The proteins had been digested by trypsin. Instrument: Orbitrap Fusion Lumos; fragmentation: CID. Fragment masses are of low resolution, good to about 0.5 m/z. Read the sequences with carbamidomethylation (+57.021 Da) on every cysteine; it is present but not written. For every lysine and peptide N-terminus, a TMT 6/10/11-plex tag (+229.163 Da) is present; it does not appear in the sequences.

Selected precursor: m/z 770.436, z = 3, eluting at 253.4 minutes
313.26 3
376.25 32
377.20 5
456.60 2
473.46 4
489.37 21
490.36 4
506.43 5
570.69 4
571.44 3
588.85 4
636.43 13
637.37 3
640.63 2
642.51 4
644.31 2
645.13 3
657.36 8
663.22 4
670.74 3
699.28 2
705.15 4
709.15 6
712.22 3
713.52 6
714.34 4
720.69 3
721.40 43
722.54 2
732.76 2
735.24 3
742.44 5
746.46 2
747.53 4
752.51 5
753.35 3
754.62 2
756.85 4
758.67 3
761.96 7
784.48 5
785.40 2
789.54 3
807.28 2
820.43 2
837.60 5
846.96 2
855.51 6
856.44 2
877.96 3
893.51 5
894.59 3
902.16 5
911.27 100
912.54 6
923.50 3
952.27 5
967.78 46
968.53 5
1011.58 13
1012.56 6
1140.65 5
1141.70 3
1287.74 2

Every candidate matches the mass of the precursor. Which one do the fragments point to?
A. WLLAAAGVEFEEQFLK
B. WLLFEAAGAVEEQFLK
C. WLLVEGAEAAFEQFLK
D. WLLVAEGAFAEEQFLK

Choice A (WLLAAAGVEFEEQFLK).

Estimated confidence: 99%
Peaks accounted for:
376.25,y1
377.20,y1 isotope
489.37,y2
490.36,y2 isotope
636.43,y3
637.37,y3 isotope
642.51,b3
713.52,b4
746.46,y4-H2O
784.48,b5
785.40,b5 isotope
855.51,b6
856.44,b6 isotope
893.51,y5
911.27,b14^2+
912.54,b7
967.78,b15^2+
1011.58,b8
1012.56,b8 isotope
1140.65,b9
1141.70,b9 isotope
1287.74,b10